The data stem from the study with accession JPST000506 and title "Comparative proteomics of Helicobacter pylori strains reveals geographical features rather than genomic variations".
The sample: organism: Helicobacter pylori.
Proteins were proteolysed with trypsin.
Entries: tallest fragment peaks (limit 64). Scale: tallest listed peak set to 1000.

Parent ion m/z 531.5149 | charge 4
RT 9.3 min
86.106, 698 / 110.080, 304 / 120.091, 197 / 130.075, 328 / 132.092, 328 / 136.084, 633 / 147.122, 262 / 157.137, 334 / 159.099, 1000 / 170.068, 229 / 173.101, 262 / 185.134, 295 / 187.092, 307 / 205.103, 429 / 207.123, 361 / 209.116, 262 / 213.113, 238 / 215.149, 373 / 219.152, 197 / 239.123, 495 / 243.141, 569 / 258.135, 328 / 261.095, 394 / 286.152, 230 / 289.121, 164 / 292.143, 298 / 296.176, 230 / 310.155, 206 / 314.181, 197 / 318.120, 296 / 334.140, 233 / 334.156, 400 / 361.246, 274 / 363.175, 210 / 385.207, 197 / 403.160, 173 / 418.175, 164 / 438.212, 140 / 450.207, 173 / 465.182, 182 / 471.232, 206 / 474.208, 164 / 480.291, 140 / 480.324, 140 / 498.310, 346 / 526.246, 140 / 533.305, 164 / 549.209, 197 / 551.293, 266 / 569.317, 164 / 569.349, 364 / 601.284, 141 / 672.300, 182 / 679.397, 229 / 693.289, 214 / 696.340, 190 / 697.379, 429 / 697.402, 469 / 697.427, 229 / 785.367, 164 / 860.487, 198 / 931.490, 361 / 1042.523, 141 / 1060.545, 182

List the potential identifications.
  FGEMEVWALEAYGAAHTLK, 0.99

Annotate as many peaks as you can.
b2-18 = 187.092; b2 = 205.103; int(AHT-18) = 292.143; int(AHT) = 310.155; b3 = 334.140; y3 = 361.246; int(ALEA) = 385.207; b4 = 465.182; y4-18 = 480.291; y4 = 498.310; y5 = 569.349; y7-18 = 679.397; b6 = 693.289; y7 = 697.402; y8 = 860.487; y9 = 931.490; y10-18 = 1042.523; y10 = 1060.545

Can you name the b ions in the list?
b2, b3, b4 and b6.

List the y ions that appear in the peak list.
y3, y4, y5, y7, y8, y9 and y10.